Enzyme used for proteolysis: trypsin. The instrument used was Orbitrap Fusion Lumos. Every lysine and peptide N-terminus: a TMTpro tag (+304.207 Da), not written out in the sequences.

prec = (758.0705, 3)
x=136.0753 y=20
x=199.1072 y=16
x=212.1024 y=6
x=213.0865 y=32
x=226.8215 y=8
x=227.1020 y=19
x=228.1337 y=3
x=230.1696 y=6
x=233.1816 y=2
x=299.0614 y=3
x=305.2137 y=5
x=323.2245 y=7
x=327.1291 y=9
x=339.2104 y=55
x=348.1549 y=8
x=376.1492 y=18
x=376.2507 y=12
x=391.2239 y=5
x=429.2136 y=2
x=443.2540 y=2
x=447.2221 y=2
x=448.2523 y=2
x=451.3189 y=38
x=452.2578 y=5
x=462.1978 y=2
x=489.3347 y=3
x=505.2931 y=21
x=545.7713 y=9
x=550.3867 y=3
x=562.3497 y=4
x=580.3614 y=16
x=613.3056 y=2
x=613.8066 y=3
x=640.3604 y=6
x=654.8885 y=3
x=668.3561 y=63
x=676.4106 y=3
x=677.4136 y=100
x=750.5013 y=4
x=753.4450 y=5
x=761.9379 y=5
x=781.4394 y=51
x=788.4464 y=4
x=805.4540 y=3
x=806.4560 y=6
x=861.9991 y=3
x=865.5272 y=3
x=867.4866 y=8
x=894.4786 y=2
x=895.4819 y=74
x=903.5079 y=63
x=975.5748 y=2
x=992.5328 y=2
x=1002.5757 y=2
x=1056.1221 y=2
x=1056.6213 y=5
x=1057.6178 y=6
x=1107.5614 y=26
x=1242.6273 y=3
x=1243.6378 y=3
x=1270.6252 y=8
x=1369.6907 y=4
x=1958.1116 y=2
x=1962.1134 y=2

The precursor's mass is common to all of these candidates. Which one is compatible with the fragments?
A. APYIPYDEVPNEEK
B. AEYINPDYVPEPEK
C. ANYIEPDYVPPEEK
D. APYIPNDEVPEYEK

Selected: B, AEYINPDYVPEPEK. Matches (b and y ions) = 3 for A, 17 for B, 12 for C and 3 for D.

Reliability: secure, 99%
Annotated peaks: 677.4136 [y3] | 895.4819 [b5] | 668.3561 [b3] | 903.5079 [y5] | 339.2104 [y3++] | 781.4394 [b4] | 451.3189 [y1] | 213.0865 [internal PD] | 1107.5614 [b7] | 505.2931 [b2] | 136.0753 [Y immonium] | 227.1020 [internal PE] | 376.1492 [internal PDY] | 199.1072 [internal PE-CO] | 580.3614 [y2] | 376.2507 [b1] | 327.1291 [internal NPD] | 1270.6252 [b8] | 867.4866 [a5] | 806.4560 [y4] | 212.1024 [internal NP] | 640.3604 [a3] | 305.2137 [intact tag] | 452.2578 [y5++] | 753.4450 [a4] | 788.4464 [y4-H2O] | 562.3497 [y2-H2O] | 1369.6907 [b9] | 228.1337 [internal IN] | 1243.6378 [a8 iso1] | 1242.6273 [a8] | 1002.5757 [y6] | 443.2540 [y5-H2O++] | 992.5328 [b6]